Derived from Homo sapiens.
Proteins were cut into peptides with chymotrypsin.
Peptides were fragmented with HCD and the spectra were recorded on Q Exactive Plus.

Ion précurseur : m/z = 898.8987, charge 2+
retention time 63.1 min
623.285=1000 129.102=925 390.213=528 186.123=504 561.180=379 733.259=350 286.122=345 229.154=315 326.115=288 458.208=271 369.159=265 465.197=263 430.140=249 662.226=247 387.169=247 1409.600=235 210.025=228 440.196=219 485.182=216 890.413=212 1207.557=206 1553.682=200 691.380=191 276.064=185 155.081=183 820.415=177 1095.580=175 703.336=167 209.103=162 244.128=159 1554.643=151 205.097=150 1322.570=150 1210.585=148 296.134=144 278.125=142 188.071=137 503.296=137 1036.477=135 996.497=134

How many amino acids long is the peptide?
Its length is 18 residues.

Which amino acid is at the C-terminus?
W, tryptophan.

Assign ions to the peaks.
205.097 [y_1 +W] | 390.213 [y_3 +GK] | 503.296 [y_4 +L] | 691.380 [y_6 +ST] | 820.415 [y_7 +E] | 1036.477 [y_9 +SE] | 1207.557 [y_11 +GN] | 1322.570 [y_12 +D] | 1409.600 [y_13 +S] | 1553.682 [y_15 +GS] | 244.128 [b_3 +SGV]

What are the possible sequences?
SGVGSSDGNSEESTLGKW - 99%

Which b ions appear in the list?
b3.

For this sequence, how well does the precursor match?
The deviation from the calculated m/z of 898.9003 is -1.8 ppm.